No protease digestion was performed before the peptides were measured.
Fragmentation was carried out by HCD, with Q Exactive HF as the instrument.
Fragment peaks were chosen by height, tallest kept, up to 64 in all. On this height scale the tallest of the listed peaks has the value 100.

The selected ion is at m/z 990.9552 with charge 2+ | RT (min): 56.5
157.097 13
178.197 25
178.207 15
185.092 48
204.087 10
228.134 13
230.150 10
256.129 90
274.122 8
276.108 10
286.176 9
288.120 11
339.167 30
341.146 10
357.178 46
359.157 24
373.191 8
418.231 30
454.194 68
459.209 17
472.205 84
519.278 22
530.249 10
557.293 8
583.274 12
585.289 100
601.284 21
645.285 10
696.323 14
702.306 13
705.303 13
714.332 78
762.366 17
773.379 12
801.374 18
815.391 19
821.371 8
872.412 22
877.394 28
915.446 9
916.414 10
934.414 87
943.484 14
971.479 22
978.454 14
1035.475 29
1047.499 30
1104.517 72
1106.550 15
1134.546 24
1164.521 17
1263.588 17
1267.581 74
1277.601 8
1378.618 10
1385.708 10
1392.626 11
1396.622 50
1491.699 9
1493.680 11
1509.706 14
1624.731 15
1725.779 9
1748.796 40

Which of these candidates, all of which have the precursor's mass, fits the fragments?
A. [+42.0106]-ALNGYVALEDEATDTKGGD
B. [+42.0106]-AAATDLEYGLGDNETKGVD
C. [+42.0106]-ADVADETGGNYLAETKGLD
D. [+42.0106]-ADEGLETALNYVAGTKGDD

Select B ([+42.0106]-AAATDLEYGLGDNETKGVD).

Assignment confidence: 99%
Fragment assignments: a2 157.10; b2 185.09; a3 228.13; int(TK) 230.15; b3 256.13; int(ATD) 288.12; b4-H2O 339.17; b4 357.18; int(AATD) 359.16; y4 418.23; b5-H2O 454.19; int(TDLE) 459.21; b5 472.21; y5 519.28; a6 557.29; b6 585.29; b7-H2O 696.32; b7 714.33; y7 762.37; b8 877.39; b9-H2O 916.41; b9 934.41; b10 1047.50; b11 1104.52; y12 1267.58; y13-H2O 1378.62; y13 1396.62; y14-H2O 1491.70; y14 1509.71; y15 1624.73; y16 1725.78; b17 1748.80